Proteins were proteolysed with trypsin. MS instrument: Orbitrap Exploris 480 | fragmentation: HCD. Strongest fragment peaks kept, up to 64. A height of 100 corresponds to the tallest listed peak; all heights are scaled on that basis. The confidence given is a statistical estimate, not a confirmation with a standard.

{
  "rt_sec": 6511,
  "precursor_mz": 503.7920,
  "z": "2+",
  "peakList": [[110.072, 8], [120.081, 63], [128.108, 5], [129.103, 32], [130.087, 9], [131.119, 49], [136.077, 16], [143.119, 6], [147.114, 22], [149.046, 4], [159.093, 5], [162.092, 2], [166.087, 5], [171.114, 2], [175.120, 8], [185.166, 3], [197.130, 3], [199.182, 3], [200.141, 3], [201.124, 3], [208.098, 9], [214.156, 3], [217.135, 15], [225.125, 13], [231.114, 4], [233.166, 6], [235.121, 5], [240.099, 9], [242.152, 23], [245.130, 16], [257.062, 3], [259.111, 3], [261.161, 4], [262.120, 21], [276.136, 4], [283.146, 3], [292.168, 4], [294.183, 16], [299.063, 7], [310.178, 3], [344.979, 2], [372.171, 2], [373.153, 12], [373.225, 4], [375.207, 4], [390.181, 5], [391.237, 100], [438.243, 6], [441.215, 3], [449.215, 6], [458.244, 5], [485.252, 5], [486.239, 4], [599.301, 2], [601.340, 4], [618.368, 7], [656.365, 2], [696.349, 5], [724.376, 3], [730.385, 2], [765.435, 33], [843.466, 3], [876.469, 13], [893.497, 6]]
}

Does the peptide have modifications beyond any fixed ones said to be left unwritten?
No, none to report.

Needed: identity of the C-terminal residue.
Lysine (K).

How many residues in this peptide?
Number of residues: 8.

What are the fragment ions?
147.114	y1+ +K
294.183	y2+ +F
391.237	y3+ +P
618.368	y5+ +NI
765.435	y6+ +F
893.497	y7+ +Q
242.152	b2+ +LQ
129.103	y1-H2O+
130.087	y1-NH3+
373.225	y3-H2O+
601.340	y5-NH3+
876.469	y7-NH3+
225.125	b2-NH3+
485.252	b4-H2O+
486.239	b4-NH3+
214.156	a2+
217.135	int. PF-CO
245.130	int. PF
262.120	int. FN
276.136	int. QF
375.207	int. FNI
390.181	int. QFN
120.081	Imm-F

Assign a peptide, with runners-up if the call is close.
LQFNIPFK
Posterior probability: 99%

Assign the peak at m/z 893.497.
m/z 893.497 is y7+: the last 7 residues (QFNIPFK), charge 1+.

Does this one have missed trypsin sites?
None were missed.

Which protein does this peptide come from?
Vitellogenin (VG, Q27309), residues 1012 to 1019 (other genes whose proteins hold it: 1).

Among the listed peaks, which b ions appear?
b2.